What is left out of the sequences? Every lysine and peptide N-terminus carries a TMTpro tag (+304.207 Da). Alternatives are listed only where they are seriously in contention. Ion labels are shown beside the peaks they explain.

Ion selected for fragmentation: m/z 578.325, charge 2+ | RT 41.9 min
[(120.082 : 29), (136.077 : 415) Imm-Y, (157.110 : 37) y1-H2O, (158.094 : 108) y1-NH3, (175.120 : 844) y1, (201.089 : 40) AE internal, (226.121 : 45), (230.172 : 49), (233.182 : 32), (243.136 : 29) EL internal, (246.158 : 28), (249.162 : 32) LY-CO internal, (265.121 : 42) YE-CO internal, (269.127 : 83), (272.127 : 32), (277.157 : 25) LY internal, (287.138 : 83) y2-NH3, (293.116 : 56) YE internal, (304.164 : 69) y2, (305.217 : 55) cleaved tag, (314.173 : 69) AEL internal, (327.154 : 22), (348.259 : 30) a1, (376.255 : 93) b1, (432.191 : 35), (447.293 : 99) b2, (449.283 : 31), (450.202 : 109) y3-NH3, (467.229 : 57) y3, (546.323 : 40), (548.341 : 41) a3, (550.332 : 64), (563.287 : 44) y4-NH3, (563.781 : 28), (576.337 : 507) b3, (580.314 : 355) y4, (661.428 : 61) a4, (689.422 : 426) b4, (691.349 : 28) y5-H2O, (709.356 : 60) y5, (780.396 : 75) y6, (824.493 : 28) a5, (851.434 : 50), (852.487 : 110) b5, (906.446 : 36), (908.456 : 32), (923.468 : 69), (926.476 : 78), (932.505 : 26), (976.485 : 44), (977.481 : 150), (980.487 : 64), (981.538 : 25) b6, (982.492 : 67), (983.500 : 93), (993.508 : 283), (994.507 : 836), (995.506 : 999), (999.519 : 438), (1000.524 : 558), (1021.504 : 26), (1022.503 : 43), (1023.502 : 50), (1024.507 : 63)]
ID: AAELYER
Match confidence: confident
Mods: only the fixed ones
Chemical formula: C45[13C]7H83N11[15N]2O16
Monoisotopic mass: 1154.6256 Da
Precursor neutral mass: 1154.635 Da
Order not shown by the fragments: none

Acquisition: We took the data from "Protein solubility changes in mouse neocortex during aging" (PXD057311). The material is from Mus musculus. Sample details: run type: fraction series; material: neocortex; fraction: basic pH fraction 42. Proteins were proteolysed with trypsin. These are HCD spectra acquired on Orbitrap Exploris 480.